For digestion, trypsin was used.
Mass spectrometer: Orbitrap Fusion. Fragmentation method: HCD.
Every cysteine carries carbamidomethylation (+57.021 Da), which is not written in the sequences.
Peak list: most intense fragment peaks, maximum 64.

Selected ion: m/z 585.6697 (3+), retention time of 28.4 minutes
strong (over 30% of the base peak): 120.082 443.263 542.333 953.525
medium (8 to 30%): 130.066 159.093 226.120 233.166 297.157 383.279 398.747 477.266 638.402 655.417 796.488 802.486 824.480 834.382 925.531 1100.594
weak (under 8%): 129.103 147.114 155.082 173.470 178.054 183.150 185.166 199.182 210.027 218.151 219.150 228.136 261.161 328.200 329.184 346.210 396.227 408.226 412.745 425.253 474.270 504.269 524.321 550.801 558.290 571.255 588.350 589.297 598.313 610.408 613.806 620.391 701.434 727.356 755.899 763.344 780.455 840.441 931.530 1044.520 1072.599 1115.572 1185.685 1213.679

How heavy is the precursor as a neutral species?
Using (m/z − 1.00728) × 3, the mass is 1753.987 Da.

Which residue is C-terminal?
Lysine (K)

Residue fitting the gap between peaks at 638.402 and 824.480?
The gap comes to 186.078. The residue that fits is tryptophan (W), residue mass 186.079.

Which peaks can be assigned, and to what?
120.08 = F immonium | 129.10 = y1-H2O | 147.11 = y1 | 155.08 = int(PG) | 159.09 = W immonium | 199.18 = a2 | 218.15 = y2 | 226.12 = int(PQ) | 233.17 = int(FI-CO) | 261.16 = int(FI) | 297.16 = int(PQA) | 328.20 = y3-H2O | 329.18 = y3-NH3 | 346.21 = y3 | 383.28 = b3 | 396.23 = int(VPQA) | 412.75 = b7 2+ | 425.25 = y4-H2O | 443.26 = y4 | 477.27 = b8 2+ | 542.33 = y5 | 550.80 = b9 2+ | 571.26 = int(PGTWE) | 610.41 = a6 | 620.39 = b6-H2O | 638.40 = b6 | 655.42 = y6 | 796.49 = a7 | 802.49 = y7 | 824.48 = b7 | 925.53 = a8 | 931.53 = y8 | 953.53 = b8 | 1072.60 = a9 | 1100.59 = b9 | 1185.69 = a10 | 1213.68 = b10

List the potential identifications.
#1 LLRPGTWEFIVPQAK (prob. 99%)

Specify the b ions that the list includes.
b3, b6, b7, b8, b9 and b10.

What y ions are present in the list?
y1, y2, y3, y4, y5, y6, y7 and y8.